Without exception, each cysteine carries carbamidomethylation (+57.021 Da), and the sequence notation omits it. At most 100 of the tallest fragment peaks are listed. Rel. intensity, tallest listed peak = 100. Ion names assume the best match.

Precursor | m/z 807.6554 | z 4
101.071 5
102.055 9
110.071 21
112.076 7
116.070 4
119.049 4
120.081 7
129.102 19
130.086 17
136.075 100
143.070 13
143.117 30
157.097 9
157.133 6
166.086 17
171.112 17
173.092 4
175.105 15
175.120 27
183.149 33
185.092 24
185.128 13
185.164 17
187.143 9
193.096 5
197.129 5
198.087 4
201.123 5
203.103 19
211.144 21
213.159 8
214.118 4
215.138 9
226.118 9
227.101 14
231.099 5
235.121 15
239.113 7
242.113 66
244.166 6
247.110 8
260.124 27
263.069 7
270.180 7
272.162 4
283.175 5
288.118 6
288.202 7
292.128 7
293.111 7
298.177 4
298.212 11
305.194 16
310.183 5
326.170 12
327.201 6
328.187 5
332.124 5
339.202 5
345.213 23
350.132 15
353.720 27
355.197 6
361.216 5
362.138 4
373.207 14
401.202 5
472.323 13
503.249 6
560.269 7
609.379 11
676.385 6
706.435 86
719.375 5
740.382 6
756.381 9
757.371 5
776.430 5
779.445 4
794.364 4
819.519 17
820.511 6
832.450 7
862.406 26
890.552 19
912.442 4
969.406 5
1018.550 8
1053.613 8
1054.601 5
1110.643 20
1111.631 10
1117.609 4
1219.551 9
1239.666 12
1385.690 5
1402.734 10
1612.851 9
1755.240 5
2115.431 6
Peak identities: no ion series assigned
Candidates: unidentified
Neutral mass: 3226.592 Da

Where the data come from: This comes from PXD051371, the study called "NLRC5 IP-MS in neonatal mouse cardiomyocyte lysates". Species of origin: Mus musculus. Digestion was done with trypsin. Acquisition: HCD on Q Exactive HF.